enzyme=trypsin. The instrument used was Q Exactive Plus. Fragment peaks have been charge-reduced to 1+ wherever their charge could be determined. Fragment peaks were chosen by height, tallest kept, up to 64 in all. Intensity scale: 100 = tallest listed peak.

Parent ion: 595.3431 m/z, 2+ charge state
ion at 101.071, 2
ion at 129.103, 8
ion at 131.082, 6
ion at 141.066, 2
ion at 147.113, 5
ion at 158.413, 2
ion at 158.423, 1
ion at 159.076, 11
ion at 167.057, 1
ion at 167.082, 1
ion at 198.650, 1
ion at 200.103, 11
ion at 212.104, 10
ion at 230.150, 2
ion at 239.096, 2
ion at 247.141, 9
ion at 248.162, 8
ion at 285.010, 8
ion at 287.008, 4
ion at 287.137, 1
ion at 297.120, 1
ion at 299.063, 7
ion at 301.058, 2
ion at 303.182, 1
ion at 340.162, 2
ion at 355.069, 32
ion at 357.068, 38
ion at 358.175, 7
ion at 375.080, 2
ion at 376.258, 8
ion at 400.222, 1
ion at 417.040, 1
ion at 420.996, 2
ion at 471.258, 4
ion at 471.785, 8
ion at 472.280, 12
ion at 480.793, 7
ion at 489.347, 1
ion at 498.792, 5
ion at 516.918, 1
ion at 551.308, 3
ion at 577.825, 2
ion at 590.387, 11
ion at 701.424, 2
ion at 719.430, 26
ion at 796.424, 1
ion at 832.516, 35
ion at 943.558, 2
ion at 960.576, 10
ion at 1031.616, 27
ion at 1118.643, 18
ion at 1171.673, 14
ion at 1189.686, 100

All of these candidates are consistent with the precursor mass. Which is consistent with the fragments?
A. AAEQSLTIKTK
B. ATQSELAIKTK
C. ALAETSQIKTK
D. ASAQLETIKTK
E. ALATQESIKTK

Chosen: D (ASAQLETIKTK). A count of matched b and y ions gives 6 for A, 5 for B, 5 for C, 14 for D and 5 for E.

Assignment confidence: 0.99
Assigned peaks: 101.071 = Imm-Q, 129.103 = y1-18, 131.082 = a2, 141.066 = b2-18, 147.113 = y1, 159.076 = b2, 200.103 = internal AQ, 212.104 = b3-18, 230.150 = y2-18, 248.162 = y2, 287.137 = internal SAQ, 340.162 = b4-18, 358.175 = b4, 376.258 = y3, 400.222 = internal SAQL, 471.258 = b5, 471.785 = y8-18^2+, 472.280 = y8-17^2+, 480.793 = y8^2+, 489.347 = y4, 551.308 = y10-17^2+, 590.387 = y5, 701.424 = y6-18, 719.430 = y6, 796.424 = b8-18, 832.516 = y7, 943.558 = y8-17, 960.576 = y8, 1031.616 = y9, 1118.643 = y10, 1189.686 = parent